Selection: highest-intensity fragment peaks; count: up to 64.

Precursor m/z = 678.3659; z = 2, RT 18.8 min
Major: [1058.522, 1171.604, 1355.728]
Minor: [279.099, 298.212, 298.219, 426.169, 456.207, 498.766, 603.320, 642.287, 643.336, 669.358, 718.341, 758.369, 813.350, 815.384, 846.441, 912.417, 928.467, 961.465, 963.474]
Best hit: ALIPDKDWNGVK [0.99]
Mods: none
Chemical formula: C62H98N16O18
Calculated mass: 1354.7245 Da
Backbone bonds with an ion: 6 of 11
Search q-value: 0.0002
Taxon: Akkermansia muciniphila
Cleavage: one end was not made by the enzyme
Matched peaks: b3 298.21, internal-PDKD 456.21, y5 603.32, internal-PDKDW 642.29, precursor-H2O++ 669.36, y6 718.34, y7 846.44, y8 961.47, y9 1058.52, y10 1171.60, precursor 1355.73

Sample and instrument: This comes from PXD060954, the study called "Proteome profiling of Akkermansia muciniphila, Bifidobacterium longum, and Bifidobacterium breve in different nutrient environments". organism=Akkermansia muciniphila ATCC BAA-835. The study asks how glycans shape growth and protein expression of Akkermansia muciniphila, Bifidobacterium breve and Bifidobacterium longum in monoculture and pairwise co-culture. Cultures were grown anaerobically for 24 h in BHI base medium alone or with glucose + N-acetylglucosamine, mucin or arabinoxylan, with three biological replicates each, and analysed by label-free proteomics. The sample: strain: ATCC BAA-835; treatment: monoculture; medium: BHI base medium; material: cell pellet; time: 24 h. For digestion, trypsin was used. Run on timsTOF Pro.